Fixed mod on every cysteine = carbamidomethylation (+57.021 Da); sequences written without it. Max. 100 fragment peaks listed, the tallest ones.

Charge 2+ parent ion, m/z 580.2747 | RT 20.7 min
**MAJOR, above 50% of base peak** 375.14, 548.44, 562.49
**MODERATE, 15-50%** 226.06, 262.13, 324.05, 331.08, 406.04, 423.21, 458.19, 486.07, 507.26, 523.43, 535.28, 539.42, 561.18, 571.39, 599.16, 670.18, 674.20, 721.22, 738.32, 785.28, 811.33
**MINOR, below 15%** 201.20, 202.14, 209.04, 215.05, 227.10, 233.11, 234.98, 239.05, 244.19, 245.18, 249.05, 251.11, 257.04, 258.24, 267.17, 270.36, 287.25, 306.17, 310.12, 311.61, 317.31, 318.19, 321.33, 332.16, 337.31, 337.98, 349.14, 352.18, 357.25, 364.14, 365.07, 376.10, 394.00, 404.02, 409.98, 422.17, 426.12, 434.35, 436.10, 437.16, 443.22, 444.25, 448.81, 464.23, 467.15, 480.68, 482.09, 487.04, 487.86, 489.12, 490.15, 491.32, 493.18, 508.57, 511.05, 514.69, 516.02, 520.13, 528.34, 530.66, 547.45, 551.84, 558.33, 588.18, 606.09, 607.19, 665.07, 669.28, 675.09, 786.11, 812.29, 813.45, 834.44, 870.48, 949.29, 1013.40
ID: GGSM(ox)HIADLDK [firm]
Chemical formula: C47H78N14O18S; Precursor error: +0.8 ppm; Share of listed intensity explained: 31%; Bonds covered: 8 of 10; Protein match: Acetoin:2,6-dichlorophenolindophenol oxidoreductase subunit alpha (acoA, O31404); Taxon: Bacillus subtilis; Precursor neutral mass: 1158.535 Da
Fragment matches: 262.13 [y2], 331.08 [b4-H2O], 349.14 [b4], 375.14 [y3], 376.10 [y3 isotope], 486.07 [b5], 487.04 [b5 isotope], 490.15 [y4], 551.84 [y10++], 561.18 [y5], 571.39 [precursor-H2O++], 599.16 [b6], 670.18 [b7], 674.20 [y6], 675.09 [y6 isotope], 785.28 [b8], 786.11 [b8 isotope], 811.33 [y7], 812.29 [y7 isotope], 1013.40 [b10]

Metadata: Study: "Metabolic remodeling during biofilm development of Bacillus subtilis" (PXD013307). The sample was prepared from Bacillus subtilis subsp. subtilis NCIB 3610 = ATCC 6051 = DSM 10. Sample details: strain: NCIB 3610; material: pellicle biofilm cells; time: 28 h. For digestion, trypsin was used. Dissociation method: HCD. Fragment tolerance: 0.5 m/z.